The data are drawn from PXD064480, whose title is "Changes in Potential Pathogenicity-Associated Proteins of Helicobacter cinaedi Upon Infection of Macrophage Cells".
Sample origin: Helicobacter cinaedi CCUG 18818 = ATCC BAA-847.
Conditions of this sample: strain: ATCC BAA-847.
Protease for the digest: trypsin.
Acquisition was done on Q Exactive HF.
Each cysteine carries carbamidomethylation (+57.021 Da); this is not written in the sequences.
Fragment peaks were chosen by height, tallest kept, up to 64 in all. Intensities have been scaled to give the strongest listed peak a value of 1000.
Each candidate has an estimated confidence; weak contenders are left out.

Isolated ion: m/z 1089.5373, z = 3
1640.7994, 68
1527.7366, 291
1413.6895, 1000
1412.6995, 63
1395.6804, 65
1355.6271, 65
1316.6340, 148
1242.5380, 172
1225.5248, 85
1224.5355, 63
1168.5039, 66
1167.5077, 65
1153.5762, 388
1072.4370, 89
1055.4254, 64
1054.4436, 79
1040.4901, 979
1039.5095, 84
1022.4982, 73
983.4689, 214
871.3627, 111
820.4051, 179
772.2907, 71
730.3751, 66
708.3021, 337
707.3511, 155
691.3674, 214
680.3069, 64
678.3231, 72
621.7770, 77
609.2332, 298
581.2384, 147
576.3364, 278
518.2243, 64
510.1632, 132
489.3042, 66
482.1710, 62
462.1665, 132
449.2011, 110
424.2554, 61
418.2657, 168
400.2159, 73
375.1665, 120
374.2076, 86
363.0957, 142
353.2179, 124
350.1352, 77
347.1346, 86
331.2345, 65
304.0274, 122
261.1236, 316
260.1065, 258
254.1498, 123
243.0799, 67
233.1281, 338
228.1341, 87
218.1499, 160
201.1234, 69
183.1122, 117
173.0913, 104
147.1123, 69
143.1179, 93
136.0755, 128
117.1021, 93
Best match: VCSDFVYNSIGIVTALNPYIGYEN(+0.98)SASIAK, probability 99%
PTMs: deamidation on N24
Calculated monoisotopic mass: 3265.5853 Da
Mass error: +1.5 ppm
Intensity explained: 86%
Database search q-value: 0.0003
Measured neutral mass: 3265.590 Da
Residues whose order the peaks leave open: V1-C2, N8-S9, I10-G11, V13-A15
Peak identities: 136.0755 -> imm(Y); 147.1123 -> y1; 173.0913 -> TA internal; 201.1234 -> y2-17; 218.1499 -> y2; 228.1341 -> LN internal; 233.1281 -> PY-28 internal; 260.1065 -> b2; 261.1236 -> PY internal; 331.2345 -> y3; 347.1346 -> b3; 350.1352 -> SDF internal; 363.0957 -> CSD internal; 374.2076 -> PYI internal; 375.1665 -> NPY internal; 400.2159 -> TALN internal; 418.2657 -> y4; 449.2011 -> SDFV internal; 462.1665 -> b4; 489.3042 -> y5; 510.1632 -> CSDF internal; 576.3364 -> y6; 581.2384 -> a5; 609.2332 -> b5; 680.3069 -> a6; 691.3674 -> y7; 707.3511 -> y13^2; 708.3021 -> b6; 820.4051 -> y8; 871.3627 -> b7; 983.4689 -> y9; 1040.4901 -> y10; 1054.4436 -> b9-18; 1055.4254 -> b9-17; 1072.4370 -> b9; 1153.5762 -> y11; 1167.5077 -> b10-18; 1168.5039 -> b10-17; 1224.5355 -> b11-18; 1225.5248 -> b11-17; 1242.5380 -> b11; 1316.6340 -> y12; 1355.6271 -> b12; 1395.6804 -> y13-18; 1413.6895 -> y13; 1527.7366 -> y14; 1640.7994 -> y15